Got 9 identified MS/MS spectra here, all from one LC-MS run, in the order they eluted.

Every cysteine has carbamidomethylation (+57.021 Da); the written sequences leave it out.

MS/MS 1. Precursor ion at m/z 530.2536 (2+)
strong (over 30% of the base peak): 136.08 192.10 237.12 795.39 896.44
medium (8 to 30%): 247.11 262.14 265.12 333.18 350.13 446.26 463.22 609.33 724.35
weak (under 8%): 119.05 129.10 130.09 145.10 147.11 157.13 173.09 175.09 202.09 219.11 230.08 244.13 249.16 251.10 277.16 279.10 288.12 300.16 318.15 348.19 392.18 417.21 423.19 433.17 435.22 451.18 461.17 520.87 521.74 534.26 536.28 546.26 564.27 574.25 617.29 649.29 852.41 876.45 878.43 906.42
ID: YTADYLADK
Confidence: confident, 99%
Modifications: none
Precursor mass error: +0.6 ppm
Explained intensity: 86%
Observed mass: 1058.493 Da
Labelled peaks: y1-H2O (129.10) | y1-NH3 (130.09) | imm. Y (136.08) | TA-CO internal (145.10) | y1 (147.11) | TA internal (173.09) | a2 (237.12) | y2-H2O (244.13) | b2-H2O (247.11) | YL-CO internal (249.16) | DY-CO internal (251.10) | y2 (262.14) | b2 (265.12) | YL internal (277.16) | DY internal (279.10) | TAD internal (288.12) | LAD internal (300.16) | b3-H2O (318.15) | y3 (333.18) | YLA internal (348.19) | ADY internal (350.13) | DYL internal (392.18) | a4 (423.19) | b4-H2O (433.17) | y4 (446.26) | b4 (451.18) | ADYL internal (463.22) | precursor-NH3++ (521.74) | y5 (609.33) | y6 (724.35) | y7 (795.39) | y8-H2O (878.43) | y8 (896.44)

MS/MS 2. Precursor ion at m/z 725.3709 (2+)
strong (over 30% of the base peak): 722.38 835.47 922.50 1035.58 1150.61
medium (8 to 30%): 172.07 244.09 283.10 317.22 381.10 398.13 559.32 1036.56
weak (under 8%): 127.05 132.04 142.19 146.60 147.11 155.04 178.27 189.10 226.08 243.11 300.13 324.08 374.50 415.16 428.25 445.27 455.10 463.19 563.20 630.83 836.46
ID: GNQDLSLYNQGIK
Confidence: confident, 99%
Modifications: none
Precursor mass error: +0.9 ppm
Explained intensity: 84%
Observed mass: 1448.727 Da
Labelled peaks: y1 (147.11) | b2-NH3 (155.04) | b2 (172.07) | NQ internal (243.11) | QD internal (244.09) | b3-NH3 (283.10) | b3 (300.13) | y3 (317.22) | b4-NH3 (398.13) | b4 (415.16) | y4-NH3 (428.25) | y4 (445.27) | YNQG internal (463.19) | y5 (559.32) | y11-H2O++ (630.83) | y6 (722.38) | y7 (835.47) | y8 (922.50) | y9 (1035.58) | y10 (1150.61)

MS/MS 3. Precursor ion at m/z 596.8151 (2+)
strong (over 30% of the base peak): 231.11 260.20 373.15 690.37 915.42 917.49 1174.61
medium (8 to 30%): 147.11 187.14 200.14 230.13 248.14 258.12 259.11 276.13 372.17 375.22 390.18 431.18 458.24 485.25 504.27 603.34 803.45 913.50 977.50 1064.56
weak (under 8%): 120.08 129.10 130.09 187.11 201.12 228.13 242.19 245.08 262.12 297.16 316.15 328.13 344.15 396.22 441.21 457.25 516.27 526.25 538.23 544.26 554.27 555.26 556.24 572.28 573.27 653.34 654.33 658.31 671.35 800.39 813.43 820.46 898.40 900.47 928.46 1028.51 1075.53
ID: QFNISVEDIK
Confidence: confident, 99%
Modifications: none
Precursor mass error: +1.8 ppm
Explained intensity: 73%
Observed mass: 1191.616 Da
Labelled peaks: imm. F (120.08) | y1-H2O (129.10) | y1-NH3 (130.09) | y1 (147.11) | SV internal (187.11) | NI-CO internal (200.14) | IS internal (201.12) | NI internal (228.13) | y2-H2O (242.19) | ED internal (245.08) | a2 (248.14) | b2-H2O (258.12) | b2-NH3 (259.11) | y2 (260.20) | FN internal (262.12) | b2 (276.13) | SVE internal (316.15) | VED internal (344.15) | b3-H2O (372.17) | b3-NH3 (373.15) | y3 (375.22) | b3 (390.18) | SVED internal (431.18) | b4-H2O (485.25) | y4 (504.27) | b5-H2O (572.28) | b5-NH3 (573.27) | y5 (603.34) | b6-H2O (671.35) | y6 (690.37) | b7-H2O (800.39) | y7 (803.45) | y8-NH3 (900.47) | b8-H2O (915.42) | y8 (917.49) | b9-H2O (1028.51) | y9 (1064.56)

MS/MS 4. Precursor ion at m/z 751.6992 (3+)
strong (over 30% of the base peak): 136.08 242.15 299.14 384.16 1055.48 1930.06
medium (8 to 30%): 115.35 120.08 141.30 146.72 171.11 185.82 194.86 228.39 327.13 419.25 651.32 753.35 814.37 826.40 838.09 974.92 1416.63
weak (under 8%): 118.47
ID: YYGLLQVDFVNDHNAEEVK
Confidence: fairly confident, 90%
Modifications: none
Precursor mass error: +0.4 ppm
Explained intensity: 69%
Observed mass: 2252.076 Da
Labelled peaks: imm. F (120.08) | imm. Y (136.08) | GL internal (171.11) | LQ internal (242.15) | a2 (299.14) | b2 (327.13) | b3 (384.16) | y11++ (651.32) | y7 (826.40) | y9 (1055.48) | y12 (1416.63)

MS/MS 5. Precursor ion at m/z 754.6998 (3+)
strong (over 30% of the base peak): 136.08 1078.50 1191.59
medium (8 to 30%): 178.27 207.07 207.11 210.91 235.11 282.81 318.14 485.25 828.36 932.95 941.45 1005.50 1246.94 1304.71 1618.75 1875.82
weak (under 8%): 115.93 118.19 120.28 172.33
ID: YAYTAETSALIHLNNDFYR
Confidence: fairly confident, 90%
Modifications: none
Precursor mass error: +1.0 ppm
Explained intensity: 71%
Observed mass: 2261.078 Da
Labelled peaks: imm. Y (136.08) | a2 (207.11) | b2 (235.11) | y3 (485.25) | y6 (828.36) | y16++ (932.95) | y7 (941.45) | y17-H2O++ (1005.50) | y8 (1078.50) | y9 (1191.59)

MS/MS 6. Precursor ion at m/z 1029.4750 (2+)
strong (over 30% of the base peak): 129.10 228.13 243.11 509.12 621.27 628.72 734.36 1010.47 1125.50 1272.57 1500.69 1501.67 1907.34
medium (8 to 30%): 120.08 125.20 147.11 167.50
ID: MAQNLDIFDFELTEEDK
Confidence: fairly confident, 90%
Modifications: none
Precursor mass error: +2.7 ppm
Explained intensity: 70%
Observed mass: 2056.935 Da
Labelled peaks: imm. F (120.08) | y1-H2O (129.10) | y1 (147.11) | NL internal (228.13) | QN internal (243.11) | y5 (621.27) | y6 (734.36) | y8 (1010.47) | y9 (1125.50) | y10 (1272.57) | y12 (1500.69)

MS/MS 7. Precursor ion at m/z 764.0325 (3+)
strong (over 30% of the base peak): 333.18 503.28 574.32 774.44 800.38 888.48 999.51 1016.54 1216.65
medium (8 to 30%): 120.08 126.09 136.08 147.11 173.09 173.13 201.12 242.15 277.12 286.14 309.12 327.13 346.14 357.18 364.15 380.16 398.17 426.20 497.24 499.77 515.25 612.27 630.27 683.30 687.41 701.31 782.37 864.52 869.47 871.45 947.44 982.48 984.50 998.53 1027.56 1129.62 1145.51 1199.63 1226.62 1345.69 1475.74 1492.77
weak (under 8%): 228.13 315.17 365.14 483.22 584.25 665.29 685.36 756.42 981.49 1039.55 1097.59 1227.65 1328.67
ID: NMTTGESETIELDALVEYFK
Confidence: fairly confident, 90%
Modifications: none
Precursor mass error: +1.5 ppm
Explained intensity: 8%
Observed mass: 2289.076 Da
Labelled peaks: imm. F (120.08) | imm. Y (136.08) | y1 (147.11) | y5 (685.36) | y7 (869.47) | y8 (984.50) | y9 (1097.59) | y10 (1226.62)

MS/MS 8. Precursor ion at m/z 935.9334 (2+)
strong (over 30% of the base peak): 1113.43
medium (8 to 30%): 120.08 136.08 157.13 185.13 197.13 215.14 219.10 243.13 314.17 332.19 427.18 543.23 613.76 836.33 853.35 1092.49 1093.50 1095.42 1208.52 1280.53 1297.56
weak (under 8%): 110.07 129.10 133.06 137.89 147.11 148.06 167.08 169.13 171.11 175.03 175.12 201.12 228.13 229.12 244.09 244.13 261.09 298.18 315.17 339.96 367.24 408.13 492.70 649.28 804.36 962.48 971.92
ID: QNSFTQM(ox)MEIALEIAE
Confidence: fairly confident, 90%
Modifications: oxidation on M7
Precursor mass error: +1.8 ppm
Explained intensity: 60%
Observed mass: 1869.852 Da
Labelled peaks: imm. F (120.08) | y1 (148.06) | IA-CO internal (157.13) | IA internal (185.13) | EI-CO internal (215.14) | y2 (219.10) | EI internal (243.13) | ME internal (261.09) | y3-H2O (314.17) | M(ox)ME internal (408.13) | b7-NH3 (836.33) | b7 (853.35) | b9-H2O (1095.42) | b9 (1113.43) | b11-NH3 (1280.53) | b11 (1297.56)

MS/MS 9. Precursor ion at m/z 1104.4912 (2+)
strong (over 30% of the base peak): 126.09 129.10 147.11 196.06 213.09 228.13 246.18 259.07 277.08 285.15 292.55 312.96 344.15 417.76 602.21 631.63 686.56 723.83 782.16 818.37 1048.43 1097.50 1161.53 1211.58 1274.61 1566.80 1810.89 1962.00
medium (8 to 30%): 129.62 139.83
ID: EM(ox)IDDLNSIIDDFFM(ox)ETK
Confidence: fairly confident, 90%
Modifications: oxidation on M2 and oxidation on M15
Precursor mass error: +1.3 ppm
Explained intensity: 43%
Observed mass: 2206.968 Da
Labelled peaks: y1-H2O (129.10) | y1 (147.11) | b2-CH4SO (213.09) | b2-H2O (259.07) | b2 (277.08) | IDD internal (344.15) | b5-H2O (602.21) | y6 (818.37) | y8 (1048.43) | y9 (1161.53) | b11-CH4SO (1211.58) | y10 (1274.61)

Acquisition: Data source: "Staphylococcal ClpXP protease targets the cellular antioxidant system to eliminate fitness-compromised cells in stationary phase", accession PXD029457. This sample is of Staphylococcus aureus origin. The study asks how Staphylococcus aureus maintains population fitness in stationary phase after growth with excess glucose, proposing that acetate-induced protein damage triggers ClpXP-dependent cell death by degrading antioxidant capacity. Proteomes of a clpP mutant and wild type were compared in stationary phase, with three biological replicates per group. The enzyme used for digestion was trypsin. Measurements were performed with Orbitrap Fusion Lumos as the instrument.